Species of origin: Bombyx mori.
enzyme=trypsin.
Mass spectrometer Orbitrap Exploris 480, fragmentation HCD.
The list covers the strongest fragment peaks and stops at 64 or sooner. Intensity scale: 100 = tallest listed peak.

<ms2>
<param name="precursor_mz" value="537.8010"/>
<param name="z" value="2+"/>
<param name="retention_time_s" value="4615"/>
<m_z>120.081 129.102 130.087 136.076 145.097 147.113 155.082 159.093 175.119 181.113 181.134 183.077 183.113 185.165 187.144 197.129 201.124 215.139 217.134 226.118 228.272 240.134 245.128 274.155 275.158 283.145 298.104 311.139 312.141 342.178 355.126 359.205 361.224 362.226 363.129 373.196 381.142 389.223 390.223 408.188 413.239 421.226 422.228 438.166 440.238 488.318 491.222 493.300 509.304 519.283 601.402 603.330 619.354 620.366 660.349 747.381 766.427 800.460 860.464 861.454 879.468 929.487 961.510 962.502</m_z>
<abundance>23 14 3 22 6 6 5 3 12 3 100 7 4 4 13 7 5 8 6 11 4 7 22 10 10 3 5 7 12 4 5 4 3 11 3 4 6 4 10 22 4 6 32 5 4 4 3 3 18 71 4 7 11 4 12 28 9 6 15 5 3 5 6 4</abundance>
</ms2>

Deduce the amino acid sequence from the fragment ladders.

Neutral precursor mass: 1073.587 Da, from m/z 537.8010 at charge 2+.

y series, C-terminal residue first, counted from water plus a proton (19.018):
y1 175.119: +156.101 = R
y3 359.205: +184.086 = a gap that may be P + S (this step gives no order)
y5 603.330: +244.125 = a gap that may be F + P, or L/I + M (this step gives no order)
y6 660.349: +57.019 = G
y7 747.381: +87.032 = S
y8 860.464: +113.083 = L/I
y9 961.510: +101.046 = T
Last y -> MH+ (whole peptide): 113.08 = L/I

That gives LTLSG[gap 244.125][gap 184.086]R; these steps do not settle the rest. L is written for L/I.

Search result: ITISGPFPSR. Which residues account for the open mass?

- PF: calculated 244.121, observed 244.125
- PS: calculated 184.085, observed 184.086
Peptide mass: 1073.587 Da (calculated).

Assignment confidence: 99%
Peak identities: {"y7": 747.381, "F immonium": 120.081, "y2-17": 245.128, "y8": 860.464, "a2": 187.144, "y1": 175.119, "y6": 660.349, "b2": 215.139, "b2-18": 197.129, "y5": 603.330, "y9": 961.510, "y3": 359.205, "y3-17": 342.178}